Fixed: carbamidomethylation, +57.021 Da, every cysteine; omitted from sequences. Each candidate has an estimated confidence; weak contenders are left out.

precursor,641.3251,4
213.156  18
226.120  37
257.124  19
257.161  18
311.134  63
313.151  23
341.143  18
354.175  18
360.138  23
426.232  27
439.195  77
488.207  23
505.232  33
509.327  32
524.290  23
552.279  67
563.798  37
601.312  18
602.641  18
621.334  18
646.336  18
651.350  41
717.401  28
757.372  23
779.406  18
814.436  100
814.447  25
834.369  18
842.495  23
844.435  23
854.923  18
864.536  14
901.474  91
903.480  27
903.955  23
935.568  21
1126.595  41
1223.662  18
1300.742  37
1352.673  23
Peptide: AGGVLCAQPQDIECQAEILPHKK (90%)
Formula: C109H180N32O35S2
Calculated mass: 2561.2730 Da
Mass error: -0.7 ppm
Intensity explained: 16%
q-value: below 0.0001
Species: Sus scrofa
Stretches of unproven order: A1-Q8, Q10-I12, C14-Q15, E17-L19, P20-K23
Fragment matches:
509.327: y4
602.641: y15³⁺
757.372: b8
854.923: y14²⁺
864.536: y7
903.480: y15²⁺
935.568: y8
1223.662: y10
1352.673: y11

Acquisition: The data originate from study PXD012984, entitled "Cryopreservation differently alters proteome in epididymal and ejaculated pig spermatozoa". The sample was obtained from Sus scrofa domesticus. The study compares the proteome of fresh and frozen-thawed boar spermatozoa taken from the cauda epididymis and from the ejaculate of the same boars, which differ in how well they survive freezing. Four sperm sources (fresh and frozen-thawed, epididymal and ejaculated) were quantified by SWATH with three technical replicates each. Recorded for this sample: material: spermatozoa. Digestion enzyme: trypsin. Analysis was carried out on TripleTOF 5600.